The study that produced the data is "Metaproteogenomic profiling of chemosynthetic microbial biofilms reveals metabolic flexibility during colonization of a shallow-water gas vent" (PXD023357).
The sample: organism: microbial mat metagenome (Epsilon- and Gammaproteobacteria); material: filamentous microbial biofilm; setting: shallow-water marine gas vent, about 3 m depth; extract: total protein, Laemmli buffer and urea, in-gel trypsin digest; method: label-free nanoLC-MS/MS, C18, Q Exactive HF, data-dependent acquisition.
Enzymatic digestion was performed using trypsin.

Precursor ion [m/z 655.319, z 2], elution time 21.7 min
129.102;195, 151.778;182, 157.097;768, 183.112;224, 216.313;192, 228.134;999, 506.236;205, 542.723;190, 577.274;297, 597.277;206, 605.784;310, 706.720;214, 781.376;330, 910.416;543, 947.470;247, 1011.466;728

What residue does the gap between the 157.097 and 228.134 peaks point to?
Gap: 71.037 | Match: alanine (A) | Residue mass: 71.037

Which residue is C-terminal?
Residue: lysine (K).

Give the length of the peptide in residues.
It has 12 residues.

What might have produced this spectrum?
* VGAATETEM(+15.99)KEK | high

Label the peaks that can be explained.
129.10 → a2
157.10 → b2
228.13 → b3
506.24 → y8++
577.27 → y10++
597.28 → y11-NH3++
605.78 → y11++
781.38 → y6
910.42 → y7
947.47 → y8-CH4SO
1011.47 → y8

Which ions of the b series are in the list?
b2 and b3.

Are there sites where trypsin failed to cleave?
No cut occurred after K10, so the count is 1.